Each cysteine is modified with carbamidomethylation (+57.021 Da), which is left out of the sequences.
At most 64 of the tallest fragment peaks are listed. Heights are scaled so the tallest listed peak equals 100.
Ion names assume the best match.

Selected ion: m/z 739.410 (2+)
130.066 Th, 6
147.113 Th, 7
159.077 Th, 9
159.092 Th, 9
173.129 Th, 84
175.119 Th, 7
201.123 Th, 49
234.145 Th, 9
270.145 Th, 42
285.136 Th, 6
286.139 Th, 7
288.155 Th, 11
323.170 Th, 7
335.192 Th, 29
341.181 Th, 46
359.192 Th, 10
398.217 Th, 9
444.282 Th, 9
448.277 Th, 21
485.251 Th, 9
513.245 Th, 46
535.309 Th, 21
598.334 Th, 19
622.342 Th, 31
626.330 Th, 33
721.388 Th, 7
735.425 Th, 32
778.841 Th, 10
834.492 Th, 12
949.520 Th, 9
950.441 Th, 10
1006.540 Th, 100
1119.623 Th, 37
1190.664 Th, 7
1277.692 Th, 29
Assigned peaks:
147.113: y1+
234.145: y2+
335.192: y3+
448.277: y4+
535.309: y5+
622.342: y6+
735.425: y7+
834.492: y8+
949.520: y9+
1006.540: y10+
1119.623: y11+
1190.664: y12+
1277.692: y13+
201.123: b2+
288.155: b3+
359.192: b4+
270.145: b3-H2O+
341.181: b4-H2O+
173.129: a2+
159.077: int. SA
286.139: int. LGD
Rank 1: SLSALGDVLSSLTSK (99%)
Matched intensity: 76% | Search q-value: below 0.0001 | Organism: Cajanus cajan | Precursor neutral mass: 1476.805 Da | Stretches of unproven order: S1-L2

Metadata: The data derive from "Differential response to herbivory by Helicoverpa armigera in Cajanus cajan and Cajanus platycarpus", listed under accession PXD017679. Sample organism: Cajanus cajan. Conditions of this sample: material: leaf. The peptides result from digestion with trypsin. The instrument was Q Exactive HF.